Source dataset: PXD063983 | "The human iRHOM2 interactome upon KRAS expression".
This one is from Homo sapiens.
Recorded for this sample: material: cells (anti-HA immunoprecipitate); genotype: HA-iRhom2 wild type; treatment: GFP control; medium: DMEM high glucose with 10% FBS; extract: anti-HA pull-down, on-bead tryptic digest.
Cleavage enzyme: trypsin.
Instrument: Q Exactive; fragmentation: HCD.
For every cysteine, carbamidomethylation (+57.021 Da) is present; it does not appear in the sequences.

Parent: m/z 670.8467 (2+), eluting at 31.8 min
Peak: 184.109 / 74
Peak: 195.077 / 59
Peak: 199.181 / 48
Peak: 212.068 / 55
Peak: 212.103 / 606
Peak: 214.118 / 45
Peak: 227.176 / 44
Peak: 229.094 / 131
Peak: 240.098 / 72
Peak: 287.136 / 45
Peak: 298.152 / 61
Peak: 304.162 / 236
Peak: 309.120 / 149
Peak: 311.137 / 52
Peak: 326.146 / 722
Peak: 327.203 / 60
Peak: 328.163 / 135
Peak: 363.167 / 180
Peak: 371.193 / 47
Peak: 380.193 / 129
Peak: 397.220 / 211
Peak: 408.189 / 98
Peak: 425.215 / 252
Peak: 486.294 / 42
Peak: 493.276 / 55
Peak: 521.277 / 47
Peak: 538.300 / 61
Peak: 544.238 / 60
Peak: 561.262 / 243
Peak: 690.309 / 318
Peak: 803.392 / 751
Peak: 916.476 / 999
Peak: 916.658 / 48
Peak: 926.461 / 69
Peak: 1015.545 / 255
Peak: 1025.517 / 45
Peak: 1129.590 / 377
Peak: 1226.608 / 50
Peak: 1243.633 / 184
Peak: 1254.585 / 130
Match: PNNVIIEQEER
Conf.: confident
Elemental formula: C56H93N17O21 | Matched intensity: 88% | Bonds covered: 8 of 10 | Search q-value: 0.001 | Species: Homo sapiens | Observed mass: 1339.679 Da | Specificity: one end was not made by the enzyme
Marked peaks: 304.162 = y2, 561.262 = y4, 690.309 = y5, 803.392 = y6, 916.476 = y7, 1015.545 = y8, 1129.590 = y9, 1243.633 = y10, 212.103 = b2, 326.146 = b3, 425.215 = b4, 538.300 = b5, 287.136 = y2-NH3, 544.238 = y4-NH3, 1226.608 = y10-NH3, 195.077 = b2-NH3, 309.120 = b3-NH3, 408.189 = b4-NH3, 521.277 = b5-NH3, 184.109 = a2, 298.152 = a3, 397.220 = a4, 199.181 = internal II-CO, 214.118 = internal NV, 227.176 = internal II, 229.094 = internal NN, 327.203 = internal NVI, 328.163 = internal NNV, 371.193 = internal IEQ